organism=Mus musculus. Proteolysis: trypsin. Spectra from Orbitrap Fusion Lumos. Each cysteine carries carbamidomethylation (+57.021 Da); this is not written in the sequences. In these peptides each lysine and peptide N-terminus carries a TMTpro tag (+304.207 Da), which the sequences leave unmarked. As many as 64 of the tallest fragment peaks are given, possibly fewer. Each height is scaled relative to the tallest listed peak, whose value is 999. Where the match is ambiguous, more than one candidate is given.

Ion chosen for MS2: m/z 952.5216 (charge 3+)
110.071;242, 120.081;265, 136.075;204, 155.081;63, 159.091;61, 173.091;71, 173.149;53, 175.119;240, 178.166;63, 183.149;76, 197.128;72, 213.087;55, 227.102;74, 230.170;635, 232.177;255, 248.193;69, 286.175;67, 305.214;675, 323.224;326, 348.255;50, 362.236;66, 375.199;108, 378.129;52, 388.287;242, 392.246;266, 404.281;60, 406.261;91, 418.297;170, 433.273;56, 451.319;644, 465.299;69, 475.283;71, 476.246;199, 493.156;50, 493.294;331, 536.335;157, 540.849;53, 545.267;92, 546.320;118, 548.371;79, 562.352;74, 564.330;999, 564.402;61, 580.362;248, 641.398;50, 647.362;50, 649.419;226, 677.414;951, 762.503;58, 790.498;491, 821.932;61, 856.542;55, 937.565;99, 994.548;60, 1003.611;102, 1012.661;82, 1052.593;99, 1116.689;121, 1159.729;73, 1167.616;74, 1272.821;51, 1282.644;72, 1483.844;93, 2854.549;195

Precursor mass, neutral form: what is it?
That works out to 2854.543 Da: (m/z − 1.00728) × 3.

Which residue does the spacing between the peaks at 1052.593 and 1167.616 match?
Observed 115.023, residue mass 115.027, matched to aspartate (D).

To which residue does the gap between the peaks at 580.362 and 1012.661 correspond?
gap=432.299; residue=lysine (K) with a TMTpro tag; residue mass=432.302

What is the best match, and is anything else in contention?
#1 STAIIFDDDEGDLFKEK | 0.99

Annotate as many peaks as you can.
564.330 b3+, 677.414 b4+, 305.214 tag ion, 451.319 y1+, 790.498 b5+, 493.294 b2+, 392.246 b1+, 120.081 Imm-F, 580.362 y2+, 649.419 a4+, 536.335 a3+, 546.320 b3-H2O+, 937.565 b6+, 1052.593 b7+, 1012.661 y3+, 562.352 y2-H2O+, 1167.616 b8+, 1159.729 y4+, 1282.644 b9+, 475.283 b2-H2O+, 173.091 TA internal, 465.299 a2+, 286.175 TAI internal, 155.081 TA-H2O internal, 762.503 a5+, 378.129 FDD internal, 1272.821 y5+, 493.156 FDDD internal

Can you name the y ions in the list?
y1, y2, y3, y4 and y5.

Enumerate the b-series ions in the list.
b1, b2, b3, b4, b5, b6, b7, b8 and b9.

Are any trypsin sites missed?
Missed cleavage count: 1; located after K15.